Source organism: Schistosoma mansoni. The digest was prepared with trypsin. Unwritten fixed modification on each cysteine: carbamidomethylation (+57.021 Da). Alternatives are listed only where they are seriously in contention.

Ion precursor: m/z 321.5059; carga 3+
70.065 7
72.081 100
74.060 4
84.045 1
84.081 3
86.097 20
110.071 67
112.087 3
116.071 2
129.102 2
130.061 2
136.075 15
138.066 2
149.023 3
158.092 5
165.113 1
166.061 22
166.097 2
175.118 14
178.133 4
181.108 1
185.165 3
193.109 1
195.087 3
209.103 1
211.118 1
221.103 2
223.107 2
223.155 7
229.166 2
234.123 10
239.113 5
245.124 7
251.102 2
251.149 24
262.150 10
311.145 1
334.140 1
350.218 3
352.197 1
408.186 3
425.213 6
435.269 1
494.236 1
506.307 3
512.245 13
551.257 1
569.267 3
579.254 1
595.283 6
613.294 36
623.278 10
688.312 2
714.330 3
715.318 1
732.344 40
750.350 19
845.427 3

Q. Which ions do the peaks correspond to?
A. y1 +R = 175.118, y2 +S = 262.150, y3 +Y = 425.213, y4 +S = 512.245, y5 +T = 613.294, y6 +H = 750.350, b3 +VIH = 350.218, y1-17 = 158.092, y2-17 = 245.124, y3-17 = 408.186, y4-18 = 494.236, y5-18 = 595.283, y6-18 = 732.344, y7-18 = 845.427, a2 = 185.165, int. HT-28 = 211.118, int. HT-18 = 221.103, int. SY-28 = 223.107, int. IH-28 = 223.155, int. HT = 239.113, int. SY = 251.102, int. IH = 251.149, int. IHT = 352.197, V immonium = 72.081, T immonium = 74.060, L/I immonium = 86.097, H immonium = 110.071, R-17 immonium = 112.087, Y immonium = 136.075

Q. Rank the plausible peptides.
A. VIHTSYSR
Match probability: 99%

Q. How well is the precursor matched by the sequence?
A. Referenced to the computed m/z of 321.5067, the error is -2.3 ppm.

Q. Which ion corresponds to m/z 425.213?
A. The ion y3 gives the peak at m/z 425.213; it corresponds to the last 3 residues (YSR), charge 1+.